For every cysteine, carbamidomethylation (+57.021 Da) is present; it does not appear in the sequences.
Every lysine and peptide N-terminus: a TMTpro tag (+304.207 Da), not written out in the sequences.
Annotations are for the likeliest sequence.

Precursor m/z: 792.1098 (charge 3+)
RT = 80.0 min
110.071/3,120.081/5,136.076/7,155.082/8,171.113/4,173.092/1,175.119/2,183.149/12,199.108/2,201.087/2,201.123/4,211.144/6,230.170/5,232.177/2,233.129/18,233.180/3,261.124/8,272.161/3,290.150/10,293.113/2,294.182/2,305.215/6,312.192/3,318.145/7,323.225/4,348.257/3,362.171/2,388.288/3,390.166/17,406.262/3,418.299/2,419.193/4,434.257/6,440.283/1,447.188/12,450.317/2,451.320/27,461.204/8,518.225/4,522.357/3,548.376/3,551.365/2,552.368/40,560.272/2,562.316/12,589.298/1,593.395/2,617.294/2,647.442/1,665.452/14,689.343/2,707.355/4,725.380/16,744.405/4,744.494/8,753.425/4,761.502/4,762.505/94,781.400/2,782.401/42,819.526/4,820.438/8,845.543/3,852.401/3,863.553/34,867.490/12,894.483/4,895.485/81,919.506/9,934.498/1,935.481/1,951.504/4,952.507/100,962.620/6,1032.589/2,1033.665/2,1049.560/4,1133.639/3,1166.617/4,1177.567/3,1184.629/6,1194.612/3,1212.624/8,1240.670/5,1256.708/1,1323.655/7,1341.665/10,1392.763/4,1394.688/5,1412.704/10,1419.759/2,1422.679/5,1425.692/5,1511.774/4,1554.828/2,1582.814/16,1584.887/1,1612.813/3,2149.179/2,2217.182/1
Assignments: 136.08 is Imm-Y | 155.08 is int(GP) | 171.11 is int(GL) | 173.09 is int(EA-CO) | 183.15 is int(PL-CO) | 199.11 is int(TP) | 201.09 is int(EA) | 201.12 is int(VT) | 211.14 is int(PL) | 233.13 is int(PY-CO) | 261.12 is int(PY) | 272.16 is int(AVT) | 293.11 is int(YE) | 294.18 is int(TPL-H2O) | 305.22 is intact tag | 312.19 is int(TPL) | 318.15 is int(GPY) | 390.17 is int(PYE) | 406.26 is a1 | 434.26 is b1 | 447.19 is int(GPYE) | 451.32 is y1 | 461.20 is int(PYEA) | 552.37 is y2 | 560.27 is int(PYEAV) | 562.32 is b2 | 647.44 is y3-H2O | 665.45 is y3 | 725.38 is b3 | 744.49 is y4-H2O | 762.51 is y4 | 782.40 is b4 | 845.54 is y5-H2O | 863.55 is y5 | 867.49 is a5 | 895.49 is b5 | 934.50 is b6-H2O | 935.48 is b6-NH3 | 952.51 is b6 | 962.62 is y6 | 1033.67 is y7 | 1049.56 is b7 | 1184.63 is a8 | 1194.61 is b8-H2O | 1212.62 is b8 | 1323.66 is b9-H2O | 1341.67 is b9 | 1394.69 is b10-H2O | 1412.70 is b10 | 1511.77 is b11 | 1612.81 is b12
Best match: EQYGLGPYEAVTPLTK, confident
Modified residues: only the fixed ones
Elemental formula: C97[13C]14H174N20[15N]4O32
Precursor error: -0.1 ppm
Intensity explained: 80%
Bond coverage: 15 of 15
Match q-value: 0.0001
Observed mass: 2373.308 Da
Stretches of unproven order: none

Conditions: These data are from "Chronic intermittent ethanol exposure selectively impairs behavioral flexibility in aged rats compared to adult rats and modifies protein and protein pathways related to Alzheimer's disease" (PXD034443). The origin of the sample is Rattus norvegicus. Recorded for this sample: material: hippocampus; time: aged (70 weeks old at start); tmt mix: ethanol gavage and water gavage rats; fraction: 3. Protein cleavage by trypsin. The mass spectrometer used for acquisition was Q Exactive HF.